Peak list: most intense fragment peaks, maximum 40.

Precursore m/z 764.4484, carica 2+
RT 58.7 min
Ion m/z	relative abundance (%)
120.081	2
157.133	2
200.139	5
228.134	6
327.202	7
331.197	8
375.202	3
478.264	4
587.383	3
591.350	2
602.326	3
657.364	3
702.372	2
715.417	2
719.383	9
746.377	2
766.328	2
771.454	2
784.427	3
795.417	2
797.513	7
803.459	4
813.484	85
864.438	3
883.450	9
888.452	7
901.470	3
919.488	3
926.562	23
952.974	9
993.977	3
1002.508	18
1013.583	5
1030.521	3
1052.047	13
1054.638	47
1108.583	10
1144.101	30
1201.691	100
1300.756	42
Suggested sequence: NIVFQIPELSVLR
Certainty: 99%
PTMs: none
Elemental formula: C71H118N18O19
Calculated monoisotopic mass: 1526.8821 Da
Mass error: +0.1 ppm
Intensity explained: 66%
Backbone bonds with an ion: 6 of 12
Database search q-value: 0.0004
Source protein: Radial spoke head protein 9 homolog (PPAR00522_LOCUS14047, A0A7S0V3D7)
Fragment annotation: 120.081 is imm. F, 200.139 is a2, 228.134 is b2, 327.202 is b3, 375.202 is int(VFQ), 587.383 is y5, 602.326 is b5, 715.417 is b6, 813.484 is y7, 926.562 is y8, 1054.638 is y9, 1201.691 is y10, 1300.756 is y11

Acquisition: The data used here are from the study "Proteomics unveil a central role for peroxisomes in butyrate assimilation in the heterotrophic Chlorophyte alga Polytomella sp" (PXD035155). Sampled organism(s): Polytomella sp. SAG 198.80. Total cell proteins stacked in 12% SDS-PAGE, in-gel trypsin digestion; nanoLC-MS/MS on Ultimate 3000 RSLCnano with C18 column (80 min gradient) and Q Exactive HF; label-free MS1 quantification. The sample: strain: SAG 198.80; material: cells; medium: HAP medium with acetate (1 gC/L); time: exponential growth phase. The protease used was trypsin. The instrument in this experiment was Q Exactive HF.